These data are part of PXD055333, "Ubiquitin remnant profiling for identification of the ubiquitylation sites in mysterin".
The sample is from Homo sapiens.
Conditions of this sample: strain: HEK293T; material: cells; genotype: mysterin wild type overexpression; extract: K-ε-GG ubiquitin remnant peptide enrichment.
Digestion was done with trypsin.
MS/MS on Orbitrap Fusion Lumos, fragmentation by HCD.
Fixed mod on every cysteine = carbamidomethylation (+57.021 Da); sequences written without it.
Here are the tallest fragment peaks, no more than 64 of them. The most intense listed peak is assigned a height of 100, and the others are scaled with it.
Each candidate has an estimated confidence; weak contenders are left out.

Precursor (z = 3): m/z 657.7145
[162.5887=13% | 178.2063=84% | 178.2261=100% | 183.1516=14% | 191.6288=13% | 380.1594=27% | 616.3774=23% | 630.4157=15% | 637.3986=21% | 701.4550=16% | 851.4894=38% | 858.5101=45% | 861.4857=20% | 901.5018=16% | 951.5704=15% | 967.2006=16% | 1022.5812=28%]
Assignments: y5 616.3774 | y7 858.5101 | b5 637.3986 | b7 851.4894
Candidate sequences:
* LK[+114.0429]APLVDVYELTNLLR 90%
Modified residues: a diglycine remnant of ubiquitin on K2 | Calculated mass: 1970.1201 Da | Matched intensity: 25% | Bond coverage: 4 of 15 | Protein: Mucosa-associated lymphoid tissue lymphoma translocation protein 1 (MALT1, Q9UDY8) | Organism: Homo sapiens | Measured neutral mass: 1970.122 Da | Residues whose order the peaks leave open: L1-L5, V6-D7, V8-Y9, E10-L11, T12-R16